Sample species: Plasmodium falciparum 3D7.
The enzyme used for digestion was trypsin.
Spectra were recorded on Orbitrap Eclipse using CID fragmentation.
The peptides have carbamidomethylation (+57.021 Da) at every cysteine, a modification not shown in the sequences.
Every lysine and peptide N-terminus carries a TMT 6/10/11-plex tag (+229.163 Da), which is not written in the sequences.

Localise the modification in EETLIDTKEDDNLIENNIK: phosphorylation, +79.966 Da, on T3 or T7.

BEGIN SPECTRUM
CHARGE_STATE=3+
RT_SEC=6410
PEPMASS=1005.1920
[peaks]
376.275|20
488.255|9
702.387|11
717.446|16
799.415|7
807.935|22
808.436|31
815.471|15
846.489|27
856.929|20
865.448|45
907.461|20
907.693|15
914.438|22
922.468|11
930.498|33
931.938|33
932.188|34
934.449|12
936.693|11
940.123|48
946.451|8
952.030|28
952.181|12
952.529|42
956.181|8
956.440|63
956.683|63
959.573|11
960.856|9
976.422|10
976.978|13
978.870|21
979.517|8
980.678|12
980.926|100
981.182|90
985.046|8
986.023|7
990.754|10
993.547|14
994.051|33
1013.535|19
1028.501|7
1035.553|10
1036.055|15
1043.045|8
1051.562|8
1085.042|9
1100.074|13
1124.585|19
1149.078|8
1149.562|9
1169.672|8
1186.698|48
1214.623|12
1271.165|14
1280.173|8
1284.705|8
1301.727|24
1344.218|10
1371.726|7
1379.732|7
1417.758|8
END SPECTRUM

The site is T7, and the peptide is written EETLIDT(+79.97)KEDDNLIENNIK. Ion evidence (b(4) at 702.387, b(5) at 815.471 and b(6) at 930.498) fits T7, not T3.

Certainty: secure, 99%
Annotation: 376.275 y(1), 488.255 b(2), 702.387 b(4), 717.446 y(4), 799.415 b(9)²⁺, 807.935 b(10)-H3PO4²⁺, 808.436 b(10)-H3PO4²⁺ 13C, 815.471 b(5), 846.489 y(5), 856.929 b(10)²⁺, 865.448 b(11)-H3PO4²⁺, 914.438 b(11)²⁺, 922.468 b(12)-H3PO4²⁺, 930.498 b(6), 952.030 y(12)²⁺, 952.529 y(12)²⁺ 13C, 959.573 y(6), 993.547 y(13)-H3PO4²⁺, 994.051 y(13)-H3PO4²⁺ 13C, 1013.535 b(7)-H3PO4, 1035.553 b(14)-H3PO4²⁺, 1036.055 b(14)-H3PO4²⁺ 13C, 1100.074 b(15)-H3PO4²⁺, 1169.672 y(8)-NH3, 1186.698 y(8), 1284.705 y(9)-NH3, 1301.727 y(9)